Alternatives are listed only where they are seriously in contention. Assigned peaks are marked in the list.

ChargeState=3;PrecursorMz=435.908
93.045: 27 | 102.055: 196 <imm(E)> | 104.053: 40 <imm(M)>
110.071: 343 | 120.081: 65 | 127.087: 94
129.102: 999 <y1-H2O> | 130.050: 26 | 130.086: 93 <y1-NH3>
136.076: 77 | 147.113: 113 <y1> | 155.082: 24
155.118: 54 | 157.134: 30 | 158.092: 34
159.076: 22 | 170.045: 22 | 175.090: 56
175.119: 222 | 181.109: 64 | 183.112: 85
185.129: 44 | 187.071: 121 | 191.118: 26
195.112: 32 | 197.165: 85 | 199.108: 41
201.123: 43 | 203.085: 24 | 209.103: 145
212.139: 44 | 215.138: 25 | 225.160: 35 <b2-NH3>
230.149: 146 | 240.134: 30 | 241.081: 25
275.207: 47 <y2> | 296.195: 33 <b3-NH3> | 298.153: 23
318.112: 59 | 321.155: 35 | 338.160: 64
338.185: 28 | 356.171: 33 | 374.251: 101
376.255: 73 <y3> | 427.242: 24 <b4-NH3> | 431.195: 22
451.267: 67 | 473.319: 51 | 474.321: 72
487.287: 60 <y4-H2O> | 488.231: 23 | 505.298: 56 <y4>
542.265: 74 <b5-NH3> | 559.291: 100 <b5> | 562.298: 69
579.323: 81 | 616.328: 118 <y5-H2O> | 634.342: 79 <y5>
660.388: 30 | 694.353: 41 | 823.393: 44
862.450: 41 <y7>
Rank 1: KIAMDIEETKK [99%]
Modifications: none
Elemental formula: C56H100N14O19S
Monoisotopic mass: 1304.7010 Da
Intensity explained: 43%
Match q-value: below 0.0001
Source protein: Septum site-determining protein divIVA (divIVA, A0A0B6AXS6)
Residues: 113-123
Taxon: Priestia megaterium
Measured neutral mass: 1304.702 Da
Apparently also in the isolation window: HAFKEDQIYR, charge 3, m/z 436.22; its peaks: y1 175.12 | b2 209.10 | y2 338.19 | b3 356.17 | y3 451.27 | y4 579.32 | y5 694.35 | y6 823.39

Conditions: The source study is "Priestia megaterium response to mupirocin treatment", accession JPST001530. Material from Priestia megaterium NBRC 15308 = ATCC 14581 was analysed. Experimental condition: strain: NBRC 15308 (ATCC 14581). Proteolysis: trypsin. Tandem mass spectra were obtained on Q Exactive.